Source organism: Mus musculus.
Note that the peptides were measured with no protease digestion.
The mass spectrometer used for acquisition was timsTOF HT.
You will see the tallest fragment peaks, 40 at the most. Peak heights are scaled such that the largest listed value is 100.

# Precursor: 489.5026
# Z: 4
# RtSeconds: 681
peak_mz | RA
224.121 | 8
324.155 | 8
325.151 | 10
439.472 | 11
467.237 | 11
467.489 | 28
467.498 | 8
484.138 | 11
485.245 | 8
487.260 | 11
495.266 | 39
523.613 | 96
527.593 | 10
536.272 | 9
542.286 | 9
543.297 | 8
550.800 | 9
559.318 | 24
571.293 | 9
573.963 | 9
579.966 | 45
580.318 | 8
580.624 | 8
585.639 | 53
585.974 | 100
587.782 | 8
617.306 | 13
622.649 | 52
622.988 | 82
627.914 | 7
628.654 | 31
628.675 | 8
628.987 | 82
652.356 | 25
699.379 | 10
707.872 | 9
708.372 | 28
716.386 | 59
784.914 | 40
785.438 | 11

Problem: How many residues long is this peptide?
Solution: Length: 15 residues.

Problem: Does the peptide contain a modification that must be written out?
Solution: No, there is none to report.

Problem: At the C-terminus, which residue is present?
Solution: Residue: glycine (G).

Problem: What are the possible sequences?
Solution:
- AEWHQWKSTHRRLYG (0.99)

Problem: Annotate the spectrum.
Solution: 495.266 [y(8)^2], 559.318 [y(9)^2], 652.356 [y(10)^2], 716.386 [y(11)^2], 784.914 [y(12)^2], 523.613 [y(12)^3], 585.639 [y(13)^3], 628.654 [y(14)^3], 550.800 [y(9)-17^2], 707.872 [y(11)-17^2], 485.245 [prec-17^4], 585.974 [y(13)^3 iso1]